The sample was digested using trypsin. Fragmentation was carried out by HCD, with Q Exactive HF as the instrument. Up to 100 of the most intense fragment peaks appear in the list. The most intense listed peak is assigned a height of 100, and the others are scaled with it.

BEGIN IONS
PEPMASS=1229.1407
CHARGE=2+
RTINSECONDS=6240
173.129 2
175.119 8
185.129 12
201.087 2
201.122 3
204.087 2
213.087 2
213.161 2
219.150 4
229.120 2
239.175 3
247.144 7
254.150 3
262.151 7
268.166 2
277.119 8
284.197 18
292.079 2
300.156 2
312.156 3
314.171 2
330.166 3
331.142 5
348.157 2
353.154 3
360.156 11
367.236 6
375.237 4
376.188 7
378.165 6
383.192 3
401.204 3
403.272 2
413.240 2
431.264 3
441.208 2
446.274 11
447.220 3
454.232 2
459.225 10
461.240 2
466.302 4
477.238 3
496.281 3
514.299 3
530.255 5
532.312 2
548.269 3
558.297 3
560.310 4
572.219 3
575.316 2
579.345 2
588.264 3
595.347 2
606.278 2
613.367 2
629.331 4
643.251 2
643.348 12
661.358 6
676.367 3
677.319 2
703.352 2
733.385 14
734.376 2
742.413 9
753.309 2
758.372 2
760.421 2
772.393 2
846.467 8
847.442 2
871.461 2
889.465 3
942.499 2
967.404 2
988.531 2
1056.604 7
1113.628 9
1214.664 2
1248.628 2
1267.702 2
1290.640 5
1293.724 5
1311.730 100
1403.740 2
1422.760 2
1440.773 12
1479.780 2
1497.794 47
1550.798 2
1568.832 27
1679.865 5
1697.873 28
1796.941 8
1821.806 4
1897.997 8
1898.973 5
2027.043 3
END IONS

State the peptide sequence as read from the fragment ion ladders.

The precursor appears at m/z 1229.1407 with charge 2+; its neutral mass is 2456.267 Da.

y fragments, read from the C-terminus, starting with one water and one proton (19.018):
y1 175.119: +156.101 = R
y2 262.151: +87.032 = S
y3 375.237: +113.086 = L/I
y4 446.274: +71.037 = A
y5 575.316: +129.042 = E
y6 676.367: +101.051 = T
y7 733.385: +57.018 = G
y8 846.467: +113.082 = L/I
y10 1056.604: +210.137 = a gap, perhaps L/I + P
y11 1113.628: +57.024 = G
y13 1311.730: +198.102 = a gap, perhaps P + T
y14 1440.773: +129.043 = E
y15 1497.794: +57.021 = G
y16 1568.832: +71.038 = A
y17 1697.873: +129.041 = E
y18 1796.941: +99.068 = V
y19 1897.997: +101.056 = T
y20 2027.043: +129.046 = E
Step from the final y ion to the whole peptide (MH+): 430.23 = residues left unassigned

b series, N-terminal residue first, counted from a proton (1.007):
b2 185.129: +184.122 = a gap, perhaps A + L/I
b3 284.197: +99.068 = V
b4 431.264: +147.067 = F
b5 560.310: +129.046 = E
b6 661.358: +101.048 = T
b7 760.421: +99.063 = V
b8 889.465: +129.044 = E

What the steps support is [184.122 Da]VFETVEAGE[198.102 Da]G[210.137 Da]LGTEALSR; they leave the rest open. Each L may be isoleucine.

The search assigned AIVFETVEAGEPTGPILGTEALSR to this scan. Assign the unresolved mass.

- AI: calculated 184.121, observed 184.122
- PT: calculated 198.100, observed 198.102
- PI: calculated 210.137, observed 210.137
Whole peptide: calculated 2456.280 Da, measured 2456.267.

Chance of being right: 99%
Fragment annotation: y13 1311.73; y15 1497.79; y17 1697.87; y16 1568.83; b3 284.20; y7 733.39; b2 185.13; b6-18 643.35; y14 1440.77; FET-18 internal 360.16; y4 446.27; y11 1113.63; b7-18 742.41; y1 175.12; y8 846.47; y18 1796.94; y19 1898.00; FE internal 277.12; VF internal 247.14; VFE internal 376.19; y2 262.15; y10 1056.60; FET internal 378.17; b6 661.36; y13-18 1293.72; y17-18 1679.87; y3 375.24; VF-28 internal 219.15; b5 560.31; b4 431.26; ETV internal 330.17; ETV-18 internal 312.16; y20 2027.04; VFET internal 477.24; y6 676.37; b8 889.47; TV internal 201.12; TVEA internal 401.20; y5 575.32; b8-18 871.46; VEA internal 300.16; a4 403.27; y14-18 1422.76; TV-28 internal 173.13; y15-18 1479.78; b9-18 942.50; EA internal 201.09; IV internal 213.16; VE internal 229.12; b7 760.42; EAL internal 314.17; a5 532.31; GPI internal 268.17